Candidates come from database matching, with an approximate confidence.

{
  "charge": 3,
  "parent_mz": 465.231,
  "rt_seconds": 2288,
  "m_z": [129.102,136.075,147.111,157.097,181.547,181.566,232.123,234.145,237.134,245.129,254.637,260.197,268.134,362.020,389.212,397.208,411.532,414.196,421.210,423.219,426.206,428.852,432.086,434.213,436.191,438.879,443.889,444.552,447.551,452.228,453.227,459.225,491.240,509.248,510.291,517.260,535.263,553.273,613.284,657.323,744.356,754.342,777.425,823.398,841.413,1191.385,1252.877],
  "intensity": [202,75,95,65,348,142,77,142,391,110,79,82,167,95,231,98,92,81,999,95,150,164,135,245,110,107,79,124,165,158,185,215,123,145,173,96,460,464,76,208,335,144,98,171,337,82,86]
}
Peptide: VHGGTTPSM[Oxidation]IYSK - 0.99
Modified residues: oxidation on M9
Intensity explained: 61%
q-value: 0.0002
Stretches of unproven order: V1-H2, G3-T5
Identified fragments: 421.210 is y7 2+; 553.273 is b6; 535.263 is b6-H2O; 237.134 is b2; 841.413 is y7; 744.356 is y6; 434.213 is b5-H2O; 389.212 is y7-CH4SO 2+; 459.225 is prec-H2O 3+; 657.323 is y5; 129.102 is y1-H2O; 510.291 is y4; 823.398 is y7-H2O; 268.134 is b6-H2O 2+; 452.228 is b5; 234.145 is y2; 397.208 is y3; 147.111 is y1; 136.075 is immonium Y

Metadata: Species sampled: Mus musculus. The sample: strain: immortalized bone-marrow-derived macrophages (iBMDM); material: cells; genotype: wild type; treatment: Pam3CSK4 priming then transfected Kdo2-lipid A (double stimulation); time: 6 h priming then 24 h transfection. Digestion: trypsin. Instrument: LTQ Orbitrap Elite (fragmentation by HCD).